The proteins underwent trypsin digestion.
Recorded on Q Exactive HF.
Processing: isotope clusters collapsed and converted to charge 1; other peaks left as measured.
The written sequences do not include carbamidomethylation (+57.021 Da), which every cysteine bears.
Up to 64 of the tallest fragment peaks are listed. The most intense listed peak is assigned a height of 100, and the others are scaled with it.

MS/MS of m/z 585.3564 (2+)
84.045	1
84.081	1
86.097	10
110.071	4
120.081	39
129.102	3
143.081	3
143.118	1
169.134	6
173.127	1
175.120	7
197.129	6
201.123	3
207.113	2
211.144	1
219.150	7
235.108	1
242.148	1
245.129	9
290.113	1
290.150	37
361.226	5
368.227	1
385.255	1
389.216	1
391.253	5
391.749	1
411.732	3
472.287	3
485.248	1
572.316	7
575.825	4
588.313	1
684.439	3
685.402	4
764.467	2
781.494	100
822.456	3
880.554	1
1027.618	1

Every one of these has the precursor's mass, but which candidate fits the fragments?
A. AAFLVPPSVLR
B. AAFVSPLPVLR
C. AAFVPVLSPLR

C, which is AAFVPVLSPLR. Number of matched b and y ions: 5 for A, 8 for B and 11 for C.

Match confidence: 0.99
What each peak is: y1 = 175.120, y3 = 385.255, y4 = 472.287, y6 = 684.439, y7 = 781.494, y7++ = 391.253, y8 = 880.554, y9 = 1027.618, b2 = 143.081, b3 = 290.150, b4 = 389.216, y3-NH3 = 368.227, y7-NH3 = 764.467, a4 = 361.226, int VP-CO = 169.134, int LS-CO = 173.127, int VP = 197.129, int LS = 201.123, int PL = 211.144, imm(L/I) = 86.097, imm(F) = 120.081